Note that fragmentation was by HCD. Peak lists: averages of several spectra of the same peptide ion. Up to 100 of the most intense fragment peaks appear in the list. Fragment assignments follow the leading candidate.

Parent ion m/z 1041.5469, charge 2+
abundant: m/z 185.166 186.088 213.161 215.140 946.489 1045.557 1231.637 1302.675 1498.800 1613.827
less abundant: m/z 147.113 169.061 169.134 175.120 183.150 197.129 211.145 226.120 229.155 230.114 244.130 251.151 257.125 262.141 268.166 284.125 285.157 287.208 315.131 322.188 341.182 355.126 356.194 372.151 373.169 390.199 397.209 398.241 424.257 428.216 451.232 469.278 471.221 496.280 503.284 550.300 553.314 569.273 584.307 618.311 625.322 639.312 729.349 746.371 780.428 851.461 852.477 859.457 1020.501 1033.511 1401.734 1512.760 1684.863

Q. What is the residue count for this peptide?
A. It contains 19 residues.

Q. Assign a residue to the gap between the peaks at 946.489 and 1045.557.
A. A difference of 99.068 is observed; it matches valine (V), residue mass 99.068.

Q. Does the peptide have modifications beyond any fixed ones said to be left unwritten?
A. No, none.

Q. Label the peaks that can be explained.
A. 147.113 y_1 +K, 262.141 y_2 +D, 390.199 y_3 +Q, 503.284 y_4 +I, 618.311 y_5 +D, 746.371 y_6 +Q, 859.457 y_7 +L, 946.489 y_8 +S, 1045.557 y_9 +V, 1231.637 y_10 +W, 1302.675 y_11 +A, 1401.734 y_12 +V, 1498.800 y_13 +P, 1613.827 y_14 +D, 1684.863 y_15 +A, 213.161 b_2 +IV, 398.241 b_4 +GQ, 469.278 b_5 +A, 584.307 b_6 +D, 780.428 b_8 +PV, 851.461 b_9 +A, 244.130 y_2-H2O, 373.169 y_3-NH3, 729.349 y_6-NH3, 185.166 a_2, 169.134 int PV-CO, 186.088 int GQ, 197.129 int PV, 257.125 int GQA, 268.166 int PVA, 284.125 int ADP, 285.157 int VGQ, 315.131 int QAD, 356.194 int VGQA, 372.151 int GQAD, 553.314 int PVAWV

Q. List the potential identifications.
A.
#1 IVGQADPVAWVSLQDIQDK (0.99)

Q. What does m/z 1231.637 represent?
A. m/z 1231.637 is due to y_10, that is, the last 10 residues (WVSLQDIQDK), charge 1+.